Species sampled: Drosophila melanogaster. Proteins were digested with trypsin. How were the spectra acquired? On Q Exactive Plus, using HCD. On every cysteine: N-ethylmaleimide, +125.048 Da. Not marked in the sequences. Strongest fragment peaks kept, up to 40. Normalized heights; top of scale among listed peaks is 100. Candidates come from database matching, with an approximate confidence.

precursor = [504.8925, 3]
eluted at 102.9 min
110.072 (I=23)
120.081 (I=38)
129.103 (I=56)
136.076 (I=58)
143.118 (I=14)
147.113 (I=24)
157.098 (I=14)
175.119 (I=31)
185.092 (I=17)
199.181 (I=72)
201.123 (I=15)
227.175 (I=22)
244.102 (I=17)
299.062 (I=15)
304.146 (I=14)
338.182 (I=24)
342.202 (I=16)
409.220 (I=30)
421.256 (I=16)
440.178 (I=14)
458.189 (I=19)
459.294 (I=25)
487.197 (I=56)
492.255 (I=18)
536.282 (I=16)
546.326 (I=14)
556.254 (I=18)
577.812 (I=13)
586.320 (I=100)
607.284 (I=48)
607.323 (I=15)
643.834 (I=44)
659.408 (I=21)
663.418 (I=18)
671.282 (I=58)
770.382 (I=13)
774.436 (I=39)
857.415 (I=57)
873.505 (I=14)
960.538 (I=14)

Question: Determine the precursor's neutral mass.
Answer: 1511.656 Da, obtained as 3 × (m/z − 1.00728).

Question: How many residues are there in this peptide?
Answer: Residues: 14.

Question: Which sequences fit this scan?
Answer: VGADDVDGIDM[Oxidation]AYR
How sure: 0.99
Other candidates: none close

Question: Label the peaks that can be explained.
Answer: 136.076 (Imm-Y) | 671.282 (y5) | 129.103 (a2) | 607.284 (y5-CH4SO) | 175.119 (y1) | 409.220 (y3) | 338.182 (y2) | 458.189 (b5) | 492.255 (y4-CH4SO) | 556.254 (y4) | 440.178 (b5-H2O) | 157.098 (b2)
Probably co-isolated: LLDPNSVDLSPSKK, 3+, precursor 504.95. Ions: 147.113 (y1) | 227.175 (b2) | 342.202 (b3) | 459.294 (y4) | 546.326 (y5) | 659.408 (y6) | 774.436 (y7) | 873.505 (y8) | 960.538 (y9)